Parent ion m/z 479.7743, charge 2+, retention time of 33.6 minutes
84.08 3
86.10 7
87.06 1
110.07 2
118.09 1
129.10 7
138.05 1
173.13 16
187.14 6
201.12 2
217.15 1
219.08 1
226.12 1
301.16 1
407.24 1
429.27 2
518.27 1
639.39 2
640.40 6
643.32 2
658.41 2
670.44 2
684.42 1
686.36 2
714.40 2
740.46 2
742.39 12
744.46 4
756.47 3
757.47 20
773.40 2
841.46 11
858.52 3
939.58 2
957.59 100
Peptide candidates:
1. AM[Oxidation]AKPQVVV [90%]
Modified residues: oxidation on M2 | Theoretical neutral mass: 957.5317 Da | Source protein: Polyadenylate-binding protein-interacting protein 1 (PAIP1, Q9H074) | Location: 112-120 | Species: Homo sapiens
Ion assignments:
y1	118.09
y2	217.15
y7	740.46
b2	219.08
b6	643.32
b7	742.39
b8	841.46
b3-CH4SO	226.12
a7	714.40
imm K-NH3	84.08

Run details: Source organism: Homo sapiens. Recorded for this sample: run type: fraction series; strain: SK-N-MC expressing HLA-A*02:01; material: cells; health: Ewing sarcoma; treatment: untreated; extract: HLA class I peptides (bb7.2 immunoprecipitation); fraction: 5. Digestion protocol: none (no protease). For these measurements the instrument was Orbitrap Fusion.